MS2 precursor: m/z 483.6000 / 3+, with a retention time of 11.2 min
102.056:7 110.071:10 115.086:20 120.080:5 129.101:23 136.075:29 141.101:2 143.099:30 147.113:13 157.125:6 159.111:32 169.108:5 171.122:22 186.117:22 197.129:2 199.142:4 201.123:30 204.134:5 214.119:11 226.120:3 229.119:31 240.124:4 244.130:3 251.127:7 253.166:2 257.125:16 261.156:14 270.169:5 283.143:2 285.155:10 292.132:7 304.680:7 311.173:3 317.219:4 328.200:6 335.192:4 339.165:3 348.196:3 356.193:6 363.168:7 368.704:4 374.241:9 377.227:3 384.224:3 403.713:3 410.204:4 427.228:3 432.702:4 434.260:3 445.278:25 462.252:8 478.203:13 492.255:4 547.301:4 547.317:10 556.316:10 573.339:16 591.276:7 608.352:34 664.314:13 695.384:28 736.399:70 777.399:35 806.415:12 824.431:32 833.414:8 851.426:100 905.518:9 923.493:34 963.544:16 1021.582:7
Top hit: AANVAVVESPGHLGK [very high, 99%]
Modified residues: none | Elemental formula: C63H105N19O20 | Precursor error: -0.1 ppm | Intensity explained: 42% | Precursor neutral mass: 1447.778 Da
Ions assigned:
immonium E 102.056
immonium H 110.071
a2 115.086
y1-H2O 129.101
y1 147.113
y3 2+ 159.111
y2 204.134
b3 257.125
internal-ANV 285.155
y6 2+ 304.680
y3 317.219
a4 328.200
b4-NH3 339.165
y7 2+ 348.196
b4 356.193
internal-NVAV 384.224
y8-H2O 2+ 403.713
b5-NH3 410.204
b5 427.228
y9 2+ 462.252
y11 2+ 547.301
y6 608.352
y7 695.384
b8-H2O 736.399
y8-H2O 806.415
y8 824.431
y9 923.493

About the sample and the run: Peptides were generated by digestion with trypsin.